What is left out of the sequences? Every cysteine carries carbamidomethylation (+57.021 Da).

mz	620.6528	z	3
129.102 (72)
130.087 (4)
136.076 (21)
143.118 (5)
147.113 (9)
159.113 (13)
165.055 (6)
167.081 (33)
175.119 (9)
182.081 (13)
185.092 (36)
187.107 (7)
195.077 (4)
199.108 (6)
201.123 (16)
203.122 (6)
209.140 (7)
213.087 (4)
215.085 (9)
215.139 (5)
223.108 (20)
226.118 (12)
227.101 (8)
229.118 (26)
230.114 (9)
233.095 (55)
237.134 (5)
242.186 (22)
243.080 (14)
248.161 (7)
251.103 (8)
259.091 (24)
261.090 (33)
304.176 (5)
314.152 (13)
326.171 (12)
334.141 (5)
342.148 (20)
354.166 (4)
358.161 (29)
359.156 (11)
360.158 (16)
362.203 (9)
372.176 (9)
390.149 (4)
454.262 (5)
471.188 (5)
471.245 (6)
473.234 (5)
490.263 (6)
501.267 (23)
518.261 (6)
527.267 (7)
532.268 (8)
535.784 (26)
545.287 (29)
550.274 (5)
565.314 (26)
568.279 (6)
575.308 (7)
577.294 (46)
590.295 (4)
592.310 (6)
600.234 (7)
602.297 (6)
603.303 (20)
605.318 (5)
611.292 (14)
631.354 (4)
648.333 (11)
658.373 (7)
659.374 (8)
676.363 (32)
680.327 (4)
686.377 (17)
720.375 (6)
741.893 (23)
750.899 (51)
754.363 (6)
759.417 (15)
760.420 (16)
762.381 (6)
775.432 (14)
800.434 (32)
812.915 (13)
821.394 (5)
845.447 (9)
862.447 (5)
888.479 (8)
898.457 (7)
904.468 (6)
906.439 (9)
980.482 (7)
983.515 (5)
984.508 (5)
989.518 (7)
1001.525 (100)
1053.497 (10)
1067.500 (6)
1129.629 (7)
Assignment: EMVEELKPEVVSQNTK
Conf.: secure
PTMs: none
Formula: C79H134N20O29S
Explained intensity: 60%
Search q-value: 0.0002
Source protein: Small ribosomal subunit protein RACK1 (PSYICH_LOCUS9786, A0A9P0D1D7)
Neutral mass: 1858.937 Da
Stretches of unproven order: E1-M2, E5-L6
Fragment assignments: 129.102 (y(1)-H2O) | 130.087 (y(1)-NH3) | 147.113 (y(1)) | 159.113 (int. VS-CO) | 187.107 (int. VS) | 199.108 (int. PE-CO) | 201.123 (int. VE-CO) | 227.101 (int. PE) | 229.118 (int. VE) | 233.095 (a(2)) | 242.186 (int. LK) | 243.080 (b(2)-H2O) | 248.161 (y(2)) | 259.091 (int. EE) | 261.090 (b(2)) | 326.171 (int. PEV) | 342.148 (b(3)-H2O) | 354.166 (int. EEL-H2O) | 358.161 (int. VEE) | 360.158 (b(3)) | 362.203 (y(3)) | 372.176 (int. EEL) | 454.262 (int. KPEV) | 471.188 (b(4)-H2O) | 471.245 (int. VEEL) | 473.234 (y(4)-NH3) | 490.263 (y(4)) | 501.267 (y(9)++) | 565.314 (y(10)++) | 577.294 (y(5)) | 600.234 (b(5)-H2O) | 676.363 (y(6)) | 686.377 (y(12)++) | 741.893 (y(13)-H2O++) | 750.899 (y(13)++) | 775.432 (y(7)) | 800.434 (y(14)++) | 904.468 (y(8)) | 983.515 (y(9)-H2O) | 984.508 (y(9)-NH3) | 1001.525 (y(9)) | 1067.500 (b(9)-H2O) | 1129.629 (y(10))

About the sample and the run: The sample was taken from Psylliodes chrysocephalus. Sample details: material: whole body, adult females (pool of 4). Cleaved with trypsin. Spectra were acquired by HCD fragmentation; the instrument was Q Exactive.